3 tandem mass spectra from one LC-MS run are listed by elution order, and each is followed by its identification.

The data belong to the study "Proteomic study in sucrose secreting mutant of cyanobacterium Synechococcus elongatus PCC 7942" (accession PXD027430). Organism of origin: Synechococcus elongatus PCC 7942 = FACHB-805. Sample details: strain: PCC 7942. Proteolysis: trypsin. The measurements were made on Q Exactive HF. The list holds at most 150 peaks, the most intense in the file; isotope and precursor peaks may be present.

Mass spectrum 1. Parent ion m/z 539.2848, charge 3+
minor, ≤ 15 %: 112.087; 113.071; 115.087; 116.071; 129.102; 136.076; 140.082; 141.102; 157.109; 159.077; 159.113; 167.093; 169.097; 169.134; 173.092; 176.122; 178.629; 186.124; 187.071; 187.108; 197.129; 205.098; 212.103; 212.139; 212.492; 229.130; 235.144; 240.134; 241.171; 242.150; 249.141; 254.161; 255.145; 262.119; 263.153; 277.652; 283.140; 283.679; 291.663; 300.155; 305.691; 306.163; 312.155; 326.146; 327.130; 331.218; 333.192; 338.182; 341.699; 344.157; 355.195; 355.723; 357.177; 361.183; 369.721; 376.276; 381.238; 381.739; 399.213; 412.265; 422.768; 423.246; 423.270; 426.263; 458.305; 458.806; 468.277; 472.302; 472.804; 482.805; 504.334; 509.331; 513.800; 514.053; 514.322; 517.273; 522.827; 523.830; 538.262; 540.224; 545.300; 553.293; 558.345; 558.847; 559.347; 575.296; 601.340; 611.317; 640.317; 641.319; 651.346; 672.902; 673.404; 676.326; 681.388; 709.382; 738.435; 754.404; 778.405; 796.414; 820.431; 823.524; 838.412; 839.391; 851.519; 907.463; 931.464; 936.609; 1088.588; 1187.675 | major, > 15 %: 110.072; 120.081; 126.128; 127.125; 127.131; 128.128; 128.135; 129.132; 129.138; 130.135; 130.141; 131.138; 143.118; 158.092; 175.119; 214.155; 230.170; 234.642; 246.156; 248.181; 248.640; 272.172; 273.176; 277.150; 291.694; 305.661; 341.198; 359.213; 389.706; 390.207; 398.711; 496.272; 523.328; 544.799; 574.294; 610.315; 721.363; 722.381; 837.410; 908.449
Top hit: [TMT6plex]-EHGGVSVFGGVGER
Confidence in the match: 99%
Formula: C67[13C]4H111N20[15N]O22
Mass error: +0.5 ppm
Explained intensity: 49%
Cleavages seen: 11 of 13
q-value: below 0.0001
Protein's organism: Synechococcus elongatus
Observed mass: 1614.833 Da
Peak identities: Imm-H at 110.072, Imm-R-NH3 at 112.087, Imm-F at 120.081, reporter at 126.128, reporter at 127.125, reporter at 127.131, reporter at 128.128, reporter at 128.135, reporter at 129.132, reporter at 129.138, reporter at 130.135, reporter at 130.141, reporter at 131.138, y1-H2O at 157.109, y1-NH3 at 158.092, y1 at 175.119, y1 isotope at 176.122, tag ion at 230.170, b2++ at 248.640, b2++ isotope at 249.141, int. FGG at 262.119, b3++ at 277.150, b3++ isotope at 277.652, b4++ at 305.661, b4++ isotope at 306.163, a1 at 331.218, y3-NH3 at 344.157, b5++ at 355.195, b1 at 359.213, y3 at 361.183, b6-H2O++ at 389.706, b6-H2O++ isotope at 390.207, b6++ at 398.711, b6++ isotope at 399.213, a2 at 468.277, b2 at 496.272, y5 at 517.273, b3 at 553.293, y6 at 574.294, y6 isotope at 575.296, b4 at 610.315, b4 isotope at 611.317, a5 at 681.388, b5 at 709.382, y7 at 721.363, b6-H2O at 778.405, b6 at 796.414, y8 at 820.431, y9 at 907.463

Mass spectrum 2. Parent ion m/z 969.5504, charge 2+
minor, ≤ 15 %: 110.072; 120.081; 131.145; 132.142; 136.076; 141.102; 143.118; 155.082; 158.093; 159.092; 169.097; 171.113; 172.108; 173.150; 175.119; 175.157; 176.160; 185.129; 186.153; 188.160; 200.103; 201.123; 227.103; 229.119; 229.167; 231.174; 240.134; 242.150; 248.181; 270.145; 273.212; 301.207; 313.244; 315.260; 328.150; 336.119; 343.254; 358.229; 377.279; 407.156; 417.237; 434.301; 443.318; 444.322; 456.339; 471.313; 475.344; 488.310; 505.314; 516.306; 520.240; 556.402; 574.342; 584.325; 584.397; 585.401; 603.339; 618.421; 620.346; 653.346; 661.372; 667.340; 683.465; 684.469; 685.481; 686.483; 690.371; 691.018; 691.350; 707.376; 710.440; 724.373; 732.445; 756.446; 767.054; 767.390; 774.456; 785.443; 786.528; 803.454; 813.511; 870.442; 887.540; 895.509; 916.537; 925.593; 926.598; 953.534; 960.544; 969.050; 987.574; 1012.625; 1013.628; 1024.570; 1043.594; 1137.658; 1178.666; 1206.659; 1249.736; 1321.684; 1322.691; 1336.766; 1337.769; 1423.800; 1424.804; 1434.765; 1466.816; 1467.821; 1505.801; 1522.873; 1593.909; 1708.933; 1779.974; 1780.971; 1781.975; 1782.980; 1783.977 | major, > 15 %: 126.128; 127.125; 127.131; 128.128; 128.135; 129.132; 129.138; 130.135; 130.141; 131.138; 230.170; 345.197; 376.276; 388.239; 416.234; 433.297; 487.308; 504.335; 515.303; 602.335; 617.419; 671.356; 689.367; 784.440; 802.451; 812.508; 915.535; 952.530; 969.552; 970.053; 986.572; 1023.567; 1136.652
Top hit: [TMT6plex]-DAVSSLIAGYDLAGK[TMT6plex]
Confidence in the match: 99%
Formula: C81[13C]8H146N18[15N]2O27
Mass error: -0.7 ppm
Explained intensity: 82%
Cleavages seen: 14 of 14
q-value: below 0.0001
Protein's organism: Synechococcus elongatus
Observed mass: 1937.086 Da
Peak identities: reporter at 126.128, reporter at 127.125, reporter at 127.131, reporter at 128.128, reporter at 128.135, reporter at 129.132, reporter at 129.138, reporter at 130.135, reporter at 130.141, reporter at 131.138, reporter at 131.145, reporter isotope at 132.142, Imm-Y at 136.076, int. AV-CO at 143.118, int. AV at 171.113, int. IA at 185.129, int. SL at 201.123, int. DL at 229.119, tag ion at 230.170, tag ion isotope at 231.174, int. IAG at 242.150, int. GYD at 336.119, b1 at 345.197, y1 at 376.276, y1 isotope at 377.279, a2 at 388.239, int. AGYD at 407.156, b2 at 416.234, b2 isotope at 417.237, y2 at 433.297, y2 isotope at 434.301, a3 at 487.308, a3 isotope at 488.310, y3 at 504.335, b3 at 515.303, b3 isotope at 516.306, a4 at 574.342, b4-H2O at 584.325, b4 at 602.335, b4 isotope at 603.339, y4 at 617.419, y4 isotope at 618.421, a5 at 661.372, b5-H2O at 671.356, b5 at 689.367, b5 isotope at 690.371, y5 at 732.445, a6 at 774.456, b6-H2O at 784.440, b6-H2O isotope at 785.443, b6 at 802.451, b6 isotope at 803.454, a7 at 887.540, y6 at 895.509, b7 at 915.535, b7 isotope at 916.537, y7 at 952.530, y7 isotope at 953.534, precursor-H2O++ at 960.544, precursor++ at 969.552, precursor++ isotope at 970.053, b8 at 986.572, b8 isotope at 987.574, y8 at 1023.567, y8 isotope at 1024.570, b9 at 1043.594, y9 at 1136.652, y9 isotope at 1137.658, a10 at 1178.666, b10 at 1206.659, y10 at 1249.736, b11 at 1321.684, b11 isotope at 1322.691, y11 at 1336.766, y11 isotope at 1337.769, y12 at 1423.800, y12 isotope at 1424.804, b12 at 1434.765, b13 at 1505.801, y13 at 1522.873, y14 at 1593.909
Likely co-fragmented peptide: [TMT6plex]-ILQVEIPETPIVK[TMT6plex] (2+, m/z 969.11): b2 at 456.339, y2 at 475.344, b3 at 584.397, b4 at 683.465, y4 at 685.481, y5 at 786.528, b5 at 812.508, b6 at 925.593, y7 at 1012.625

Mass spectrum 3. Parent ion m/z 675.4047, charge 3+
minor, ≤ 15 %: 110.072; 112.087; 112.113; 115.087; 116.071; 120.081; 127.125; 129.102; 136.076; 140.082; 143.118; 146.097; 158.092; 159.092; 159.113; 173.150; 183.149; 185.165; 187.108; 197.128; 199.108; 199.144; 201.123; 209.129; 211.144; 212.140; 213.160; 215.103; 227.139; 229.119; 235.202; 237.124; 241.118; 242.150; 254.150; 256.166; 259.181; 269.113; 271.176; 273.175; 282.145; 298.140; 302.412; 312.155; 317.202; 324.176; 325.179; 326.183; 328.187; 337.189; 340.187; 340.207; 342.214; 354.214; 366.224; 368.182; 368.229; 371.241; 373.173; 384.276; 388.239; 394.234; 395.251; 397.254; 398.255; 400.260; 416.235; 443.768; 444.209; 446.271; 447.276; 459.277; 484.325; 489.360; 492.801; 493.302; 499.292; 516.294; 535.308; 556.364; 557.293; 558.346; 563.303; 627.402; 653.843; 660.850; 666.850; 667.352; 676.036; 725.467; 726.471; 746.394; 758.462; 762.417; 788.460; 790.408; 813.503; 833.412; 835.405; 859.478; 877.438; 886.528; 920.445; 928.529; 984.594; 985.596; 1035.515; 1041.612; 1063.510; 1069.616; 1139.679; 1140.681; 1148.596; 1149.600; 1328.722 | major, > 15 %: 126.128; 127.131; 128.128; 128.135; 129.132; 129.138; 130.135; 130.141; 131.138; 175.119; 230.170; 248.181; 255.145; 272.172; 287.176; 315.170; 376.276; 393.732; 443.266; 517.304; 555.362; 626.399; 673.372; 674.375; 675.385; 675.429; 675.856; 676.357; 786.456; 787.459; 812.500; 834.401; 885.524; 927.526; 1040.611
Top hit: [TMT6plex]-SAAVDIVVIDSVAALVPR
Confidence in the match: 99%
Formula: C88[13C]4H159N22[15N]O27
Mass error: +2.1 ppm
Explained intensity: 57%
Cleavages seen: 17 of 17
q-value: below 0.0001
Protein's organism: Synechococcus elongatus
Observed mass: 2023.192 Da
Peak identities: Imm-R-NH3 at 112.087, reporter at 126.128, reporter at 127.125, reporter at 127.131, reporter at 128.128, reporter at 128.135, reporter at 129.132, reporter at 129.138, reporter at 130.135, reporter at 130.141, reporter at 131.138, y1-NH3 at 158.092, int. SV-CO at 159.113, y1 at 175.119, int. IV-CO at 185.165, int. SV at 187.108, int. VP at 197.128, int. VV at 199.144, int. DI-CO at 201.123, int. IV at 213.160, int. VD at 215.103, int. DI at 229.119, tag ion at 230.170, int. AAV at 242.150, y2-NH3 at 255.145, int. AAL at 256.166, y2 at 272.172, y2 isotope at 273.175, b1 at 317.202, int. VDI at 328.187, y3-NH3 at 354.214, y3 at 371.241, int. DSVA at 373.173, b2 at 388.239, b3 at 459.277, y4 at 484.325, y5 at 555.362, y5 isotope at 556.364, b4 at 558.346, y6 at 626.399, y6 isotope at 627.402, b5 at 673.372, b5 isotope at 674.375, b5 2nd isotope at 675.385, y7 at 725.467, y7 isotope at 726.471, a6 at 758.462, b6 at 786.456, b6 isotope at 787.459, b6 2nd isotope at 788.460, y8 at 812.500, y8 isotope at 813.503, b7 at 885.524, b7 isotope at 886.528, y9 at 927.526, y9 isotope at 928.529, b8 at 984.594, b8 isotope at 985.596, y10 at 1040.611, y10 isotope at 1041.612, y11 at 1139.679, y11 isotope at 1140.681